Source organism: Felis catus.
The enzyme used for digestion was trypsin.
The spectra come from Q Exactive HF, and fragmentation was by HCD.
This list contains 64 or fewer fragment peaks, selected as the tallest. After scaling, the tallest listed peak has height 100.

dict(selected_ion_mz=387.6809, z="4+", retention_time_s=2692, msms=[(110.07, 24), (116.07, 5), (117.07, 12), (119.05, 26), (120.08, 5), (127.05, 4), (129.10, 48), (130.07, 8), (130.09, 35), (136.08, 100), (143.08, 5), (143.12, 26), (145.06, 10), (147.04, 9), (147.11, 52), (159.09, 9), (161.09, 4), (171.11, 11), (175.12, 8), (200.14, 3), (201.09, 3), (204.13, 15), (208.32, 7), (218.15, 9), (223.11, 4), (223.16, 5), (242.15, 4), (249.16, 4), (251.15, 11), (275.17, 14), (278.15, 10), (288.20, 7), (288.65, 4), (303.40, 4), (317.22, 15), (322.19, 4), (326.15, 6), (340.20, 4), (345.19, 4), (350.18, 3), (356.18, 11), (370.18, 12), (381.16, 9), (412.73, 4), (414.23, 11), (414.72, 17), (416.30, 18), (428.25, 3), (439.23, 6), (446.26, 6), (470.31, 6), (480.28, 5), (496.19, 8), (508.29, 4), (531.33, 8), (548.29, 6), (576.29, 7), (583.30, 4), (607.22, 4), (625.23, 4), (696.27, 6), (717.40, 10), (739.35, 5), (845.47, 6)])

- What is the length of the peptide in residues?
  Residue count: 13.

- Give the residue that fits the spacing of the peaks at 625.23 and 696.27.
  gap=71.04; residue=alanine (A); residue mass=71.04

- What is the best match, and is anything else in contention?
  YSTHLHLAEDCMK - secure, 99%

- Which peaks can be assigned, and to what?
  136.08: immonium Y
147.11: y1
129.10: y1-18
130.09: y1-17
110.07: immonium H
370.18: b6^2+
278.15: y2
381.16: y3
496.19: y4
439.23: internal-STHL
326.15: internal-STH
696.27: y6
739.35: b6
607.22: y5-18
625.23: y5
223.11: a2
322.19: internal-HLA

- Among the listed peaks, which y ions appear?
  y1, y2, y3, y4, y5 and y6.